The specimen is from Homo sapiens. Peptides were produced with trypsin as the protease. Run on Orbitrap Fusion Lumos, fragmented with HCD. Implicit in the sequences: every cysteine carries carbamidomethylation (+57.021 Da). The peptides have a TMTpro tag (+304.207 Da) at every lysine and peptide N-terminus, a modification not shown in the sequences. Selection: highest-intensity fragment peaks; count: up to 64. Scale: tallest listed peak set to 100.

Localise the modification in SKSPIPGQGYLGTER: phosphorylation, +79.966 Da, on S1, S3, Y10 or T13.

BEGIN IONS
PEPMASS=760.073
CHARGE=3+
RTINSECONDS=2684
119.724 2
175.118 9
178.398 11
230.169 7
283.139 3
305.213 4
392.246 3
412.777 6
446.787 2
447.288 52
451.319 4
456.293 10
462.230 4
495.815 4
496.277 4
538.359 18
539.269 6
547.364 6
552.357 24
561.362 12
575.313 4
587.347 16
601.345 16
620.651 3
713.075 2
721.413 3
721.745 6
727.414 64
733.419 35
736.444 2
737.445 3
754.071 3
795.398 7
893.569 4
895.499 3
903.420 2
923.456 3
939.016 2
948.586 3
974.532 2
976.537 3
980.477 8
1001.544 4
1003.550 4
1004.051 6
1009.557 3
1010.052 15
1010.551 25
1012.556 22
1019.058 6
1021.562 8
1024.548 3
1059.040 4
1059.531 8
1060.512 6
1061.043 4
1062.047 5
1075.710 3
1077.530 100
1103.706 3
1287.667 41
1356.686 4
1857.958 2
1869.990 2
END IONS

Fits S3, not S1: b_1 at 392.246 and b_2^2+ at 412.777. S3, not Y10, is consistent with b_5^2+ at 601.345, y_10 at 1077.530 and y_12 at 1287.667. Localization to S3 is in line with b_5^2+ at 601.345, y_10 at 1077.530 and y_12 at 1287.667; localization to T13 is not. The site is S3, that is, SKS[Phospho]PIPGQGYLGTER.

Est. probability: 0.99
Assigned peaks: y_1 (175.118); y_4 (462.230); y_5 (575.313); y_7 (795.398); y_8 (923.456); y_9 (980.477); y_10 (1077.530); y_10^2+ (539.269); y_12 (1287.667); b_1 (392.246); b_2^2+ (412.777); b_3^2+ (496.277); b_5^2+ (601.345); y_10-NH3 (1060.512); y_13-H3PO4 (1356.686); b_3-H3PO4 (893.569); b_3-H3PO4^2+ (447.288); b_4-H3PO4^2+ (495.815); b_5-H3PO4 (1103.706); b_5-H3PO4^2+ (552.357); parent-H3PO4^3+ (727.414); parent-H2O^3+ (754.071); int(PGQ) (283.139); whole tag (305.213)